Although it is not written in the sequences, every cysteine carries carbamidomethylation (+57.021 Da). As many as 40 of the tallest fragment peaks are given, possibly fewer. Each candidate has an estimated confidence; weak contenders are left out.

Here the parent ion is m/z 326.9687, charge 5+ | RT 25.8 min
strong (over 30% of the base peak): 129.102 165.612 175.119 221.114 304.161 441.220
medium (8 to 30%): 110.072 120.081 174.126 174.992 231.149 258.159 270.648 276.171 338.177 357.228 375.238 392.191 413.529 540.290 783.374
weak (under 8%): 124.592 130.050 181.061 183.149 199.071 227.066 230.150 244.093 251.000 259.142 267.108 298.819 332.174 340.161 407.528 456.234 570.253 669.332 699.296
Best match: KFVEDTKNEVHER
Certainty: 99%
Share of listed intensity explained: 58%; From protein: Carbonyl reductase [NADPH] 3 (CBR3, O75828); Organism: Homo sapiens; Order not fixed by the main ion series: K1-F2, E4-D5
Peak labels: 441.220 = y3, 221.114 = y3^2, 304.161 = y2, 175.119 = y1, 270.648 = y4^2, 110.072 = imm H, 338.177 = y8^3, 540.290 = y4, 120.081 = imm F, 375.238 = b3, 276.171 = b2, 783.374 = y6, 357.228 = b3-H2O, 392.191 = y6^2, 258.159 = b2-H2O, 669.332 = y5, 244.093 = NE internal, 230.150 = TK internal, 259.142 = b2-NH3, 456.234 = y7^2, 267.108 = HE internal

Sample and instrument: Source organism: Homo sapiens. The digestion used trypsin. Ion dissociation was performed by HCD.